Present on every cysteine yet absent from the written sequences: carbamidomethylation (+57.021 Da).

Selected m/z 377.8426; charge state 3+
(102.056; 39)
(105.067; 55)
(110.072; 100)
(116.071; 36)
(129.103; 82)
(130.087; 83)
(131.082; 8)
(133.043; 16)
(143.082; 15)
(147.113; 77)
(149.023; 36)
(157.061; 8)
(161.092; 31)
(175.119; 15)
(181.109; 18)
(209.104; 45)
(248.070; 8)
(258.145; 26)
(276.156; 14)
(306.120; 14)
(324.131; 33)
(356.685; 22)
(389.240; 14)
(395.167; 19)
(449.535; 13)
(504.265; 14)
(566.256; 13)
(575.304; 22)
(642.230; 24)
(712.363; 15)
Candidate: TSCAHADLEK (confident)
PTMs: only the fixed ones
Formula: C45H74N14O18S
Mass error: +3.0 ppm
Share of listed intensity explained: 75%
Cleavages seen: 6 of 9
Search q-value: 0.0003
Protein match: Complement C5 (C5, A0A9L0RMF3)
Protein positions: 1604-1613
Species: Equus caballus
Neutral mass: 1130.506 Da
Order not fixed by the main ion series: T1-A4
Annotated peaks: {"y1": 147.113, "y2": 276.156, "y3": 389.240, "y4": 504.265, "y5": 575.304, "y6": 712.363, "y6²⁺": 356.685, "y1-H2O": 129.103, "y1-NH3": 130.087, "y2-H2O": 258.145, "a2": 161.092, "parent²⁺": 566.256, "int AH-CO": 181.109, "int AH": 209.104, "int SC": 248.070, "int HAD": 324.131, "int AHAD": 395.167, "imm(E)": 102.056, "imm(H)": 110.072, "imm(C(cam))": 133.043}

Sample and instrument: organism=Equus caballus. Sample details: material: synovial fluid; extract: native (no depletion). The peptides come from proteins digested with trypsin. The instrument in this experiment was Q Exactive.